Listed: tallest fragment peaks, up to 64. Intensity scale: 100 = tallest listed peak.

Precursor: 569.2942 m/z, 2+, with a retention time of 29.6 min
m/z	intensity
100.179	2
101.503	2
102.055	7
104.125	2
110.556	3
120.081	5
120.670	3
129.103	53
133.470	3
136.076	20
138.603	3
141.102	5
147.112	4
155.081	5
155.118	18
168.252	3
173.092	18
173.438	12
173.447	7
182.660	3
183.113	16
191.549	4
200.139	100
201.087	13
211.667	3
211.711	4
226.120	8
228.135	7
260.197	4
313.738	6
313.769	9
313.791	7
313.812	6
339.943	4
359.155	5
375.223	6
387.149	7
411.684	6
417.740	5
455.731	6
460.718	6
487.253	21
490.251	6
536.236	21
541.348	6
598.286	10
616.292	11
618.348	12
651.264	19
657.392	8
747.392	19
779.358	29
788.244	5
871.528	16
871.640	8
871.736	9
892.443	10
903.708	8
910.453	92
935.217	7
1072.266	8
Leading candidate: NIYEKDDKL
How sure: 99%
Error: +2.2 ppm; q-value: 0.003; Order not fixed by the main ion series: N1-I2, K8-L9
Peak assignments:
* 102.055 = imm. E
* 136.076 = imm. Y
* 200.139 = a2
* 228.135 = b2
* 260.197 = y2
* 359.155 = internal-KDD
* 375.223 = y3
* 455.731 = y7^2
* 487.253 = internal-KDDK
* 490.251 = y4
* 536.236 = internal-YEKD
* 618.348 = y5
* 747.392 = y6
* 892.443 = y7-H2O
* 910.453 = y7

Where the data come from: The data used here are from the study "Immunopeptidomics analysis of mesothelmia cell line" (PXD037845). The sample was prepared from Homo sapiens. Proteolytic digestion was not part of the sample preparation. Instrument for these spectra: Orbitrap Fusion.